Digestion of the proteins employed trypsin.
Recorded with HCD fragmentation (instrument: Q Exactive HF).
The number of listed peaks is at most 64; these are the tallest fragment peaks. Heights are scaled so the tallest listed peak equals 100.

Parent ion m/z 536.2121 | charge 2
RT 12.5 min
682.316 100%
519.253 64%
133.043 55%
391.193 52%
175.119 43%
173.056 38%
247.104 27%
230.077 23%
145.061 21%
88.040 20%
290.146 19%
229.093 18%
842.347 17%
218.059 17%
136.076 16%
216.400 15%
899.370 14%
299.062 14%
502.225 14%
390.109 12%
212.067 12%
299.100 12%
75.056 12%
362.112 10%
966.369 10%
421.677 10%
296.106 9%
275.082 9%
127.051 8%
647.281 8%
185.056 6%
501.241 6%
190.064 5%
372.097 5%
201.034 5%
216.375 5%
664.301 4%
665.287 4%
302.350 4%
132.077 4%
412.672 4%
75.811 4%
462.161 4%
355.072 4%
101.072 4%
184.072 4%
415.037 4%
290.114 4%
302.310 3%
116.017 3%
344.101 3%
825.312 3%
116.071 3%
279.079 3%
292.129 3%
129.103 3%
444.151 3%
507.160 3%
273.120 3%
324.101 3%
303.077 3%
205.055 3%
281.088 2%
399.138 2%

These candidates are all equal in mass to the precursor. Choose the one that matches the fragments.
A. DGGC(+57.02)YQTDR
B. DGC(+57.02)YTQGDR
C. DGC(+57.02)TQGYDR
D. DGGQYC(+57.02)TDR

A
Matched ions (b and y): 11 for A, 4 for B, 4 for C and 8 for D.

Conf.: 99%
Annotated peaks: 175.119 = y1; 290.146 = y2; 391.193 = y3; 519.253 = y4; 682.316 = y5; 842.347 = y6; 421.677 = y6(2+); 899.370 = y7; 173.056 = b2; 230.077 = b3; 390.109 = b4; 273.120 = y2-NH3; 501.241 = y4-H2O; 502.225 = y4-NH3; 664.301 = y5-H2O; 665.287 = y5-NH3; 412.672 = y6-H2O(2+); 212.067 = b3-H2O; 372.097 = b4-H2O; 88.040 = a1; 145.061 = a2; 362.112 = a4; 190.064 = GC(+57.02)-CO internal; 218.059 = GC(+57.02) internal; 275.082 = GGC(+57.02) internal; 292.129 = YQ internal; 296.106 = C(+57.02)Y-CO internal; 324.101 = C(+57.02)Y internal; 101.072 = immonium Q; 133.043 = immonium C(cam); 136.076 = immonium Y